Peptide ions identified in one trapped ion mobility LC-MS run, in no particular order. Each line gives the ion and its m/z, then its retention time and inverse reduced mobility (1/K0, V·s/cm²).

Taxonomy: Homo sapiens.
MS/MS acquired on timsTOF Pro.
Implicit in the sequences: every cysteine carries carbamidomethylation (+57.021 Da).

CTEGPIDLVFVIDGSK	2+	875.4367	93.2	1.096
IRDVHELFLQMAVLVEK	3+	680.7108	89.5	0.889
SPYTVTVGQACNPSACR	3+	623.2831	41.2	0.892
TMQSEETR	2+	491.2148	0.0	0.819
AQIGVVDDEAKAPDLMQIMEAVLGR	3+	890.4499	107.4	0.989
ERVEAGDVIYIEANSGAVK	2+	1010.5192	54.2	1.180
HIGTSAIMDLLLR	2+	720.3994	81.9	1.037
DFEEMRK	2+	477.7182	20.9	0.821
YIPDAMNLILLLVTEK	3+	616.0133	113.5	0.919
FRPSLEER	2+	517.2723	26.2	0.887
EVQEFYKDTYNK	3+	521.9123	34.6	0.840
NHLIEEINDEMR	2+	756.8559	50.4	1.022
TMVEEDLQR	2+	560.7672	33.5	0.877
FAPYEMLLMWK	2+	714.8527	100.7	0.982
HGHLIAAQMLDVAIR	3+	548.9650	58.4	0.867
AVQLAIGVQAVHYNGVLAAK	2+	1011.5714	67.2	1.335
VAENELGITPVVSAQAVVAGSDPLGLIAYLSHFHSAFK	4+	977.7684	108.0	1.154
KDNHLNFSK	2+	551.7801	9.8	0.858
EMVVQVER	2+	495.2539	34.2	0.841
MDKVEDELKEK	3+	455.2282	24.5	0.768
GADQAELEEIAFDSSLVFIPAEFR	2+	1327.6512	109.1	1.343
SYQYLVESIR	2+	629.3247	56.7	0.942
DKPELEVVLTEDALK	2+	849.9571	72.2	1.102
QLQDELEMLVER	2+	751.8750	80.0	1.045
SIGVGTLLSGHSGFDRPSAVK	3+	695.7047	80.9	0.895
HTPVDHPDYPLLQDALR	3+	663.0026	58.7	0.940
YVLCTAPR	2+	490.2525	32.8	0.833
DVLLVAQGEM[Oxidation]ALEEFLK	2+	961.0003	108.6	1.158
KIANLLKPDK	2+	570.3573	24.0	0.898
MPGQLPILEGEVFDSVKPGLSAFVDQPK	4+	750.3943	100.6	0.980
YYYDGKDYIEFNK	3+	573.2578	50.9	0.835
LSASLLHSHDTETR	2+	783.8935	27.7	1.102
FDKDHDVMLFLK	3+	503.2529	57.2	0.835
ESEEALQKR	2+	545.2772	4.4	0.881
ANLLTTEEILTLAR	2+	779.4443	85.0	1.063
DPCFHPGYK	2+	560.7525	27.4	0.875
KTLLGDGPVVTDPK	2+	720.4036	42.3	1.036
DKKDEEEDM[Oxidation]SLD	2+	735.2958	18.9	1.005
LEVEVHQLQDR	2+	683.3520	37.9	0.985
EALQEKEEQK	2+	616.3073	3.9	0.943
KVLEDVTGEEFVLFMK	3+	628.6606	81.6	0.915
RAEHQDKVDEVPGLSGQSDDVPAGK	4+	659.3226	35.7	0.939
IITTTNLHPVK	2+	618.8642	32.8	0.960
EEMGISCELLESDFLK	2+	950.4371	89.0	1.159
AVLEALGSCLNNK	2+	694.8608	55.3	1.005
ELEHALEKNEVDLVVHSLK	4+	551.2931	59.5	0.855
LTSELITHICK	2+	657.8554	43.5	0.990
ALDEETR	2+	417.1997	12.7	0.780
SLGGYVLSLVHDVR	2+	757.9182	81.1	1.110
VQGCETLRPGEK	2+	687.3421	19.4	0.975
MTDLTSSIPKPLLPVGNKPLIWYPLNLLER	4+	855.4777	104.5	0.938
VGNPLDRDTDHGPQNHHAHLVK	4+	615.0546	23.3	0.872
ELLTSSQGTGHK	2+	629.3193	17.4	0.954
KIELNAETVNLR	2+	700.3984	46.2	1.002
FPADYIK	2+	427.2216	45.5	0.783
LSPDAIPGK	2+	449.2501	32.9	0.785
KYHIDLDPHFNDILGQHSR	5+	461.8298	57.0	0.820
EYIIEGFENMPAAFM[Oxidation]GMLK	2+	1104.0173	102.6	1.238
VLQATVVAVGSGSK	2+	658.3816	42.7	1.016
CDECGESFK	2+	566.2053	19.9	0.878
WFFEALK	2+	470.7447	73.1	0.810
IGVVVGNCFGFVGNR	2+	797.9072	70.3	1.051
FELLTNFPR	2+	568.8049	71.5	0.915
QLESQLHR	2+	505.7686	18.1	0.856
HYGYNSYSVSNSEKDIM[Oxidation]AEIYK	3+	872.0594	53.3	0.987
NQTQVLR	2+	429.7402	15.2	0.790